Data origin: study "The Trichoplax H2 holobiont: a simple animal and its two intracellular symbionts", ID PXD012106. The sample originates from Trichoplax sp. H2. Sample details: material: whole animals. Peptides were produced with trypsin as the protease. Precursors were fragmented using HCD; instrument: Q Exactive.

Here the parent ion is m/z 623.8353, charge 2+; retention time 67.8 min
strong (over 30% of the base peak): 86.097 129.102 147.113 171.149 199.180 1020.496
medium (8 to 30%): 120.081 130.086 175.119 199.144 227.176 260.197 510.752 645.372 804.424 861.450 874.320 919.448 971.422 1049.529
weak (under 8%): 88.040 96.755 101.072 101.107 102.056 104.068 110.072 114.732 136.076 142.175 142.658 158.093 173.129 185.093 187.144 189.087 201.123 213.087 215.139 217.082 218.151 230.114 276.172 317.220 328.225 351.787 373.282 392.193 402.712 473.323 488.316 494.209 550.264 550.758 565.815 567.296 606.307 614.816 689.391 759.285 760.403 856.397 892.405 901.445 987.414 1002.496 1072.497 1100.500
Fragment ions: {"y1 +K": 147.113, "y2 +A": 218.151, "y3 +V": 317.220, "y4 +R": 473.323, "y6 +TD": 689.391, "y7 +D": 804.424, "y7 2+": 402.712, "y8 +D": 919.448, "y9 +T": 1020.496, "y9 2+": 510.752, "y10 2+ +I": 567.296, "b2 +LI": 227.176, "b3 +T": 328.225, "y1-H2O": 129.102, "y1-NH3": 130.086, "y2-NH3": 201.123, "y8-H2O": 901.445, "y9-H2O": 1002.496, "a2": 199.180, "IT-CO internal": 187.144, "TD-CO internal": 189.087, "IT internal": 215.139, "TD internal": 217.082, "immonium L/I": 86.097, "immonium D": 88.040, "immonium K": 101.107}
Candidate: LITDDTDRVAK 0.99
Modifications: none
Formula: C52H91N15O20
Cleavages seen: 9 of 10
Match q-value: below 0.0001
Protein: Uncharacterized protein (TRIADDRAFT_56747, B3RWH1)
Residues: 211-221
Precursor neutral mass: 1245.656 Da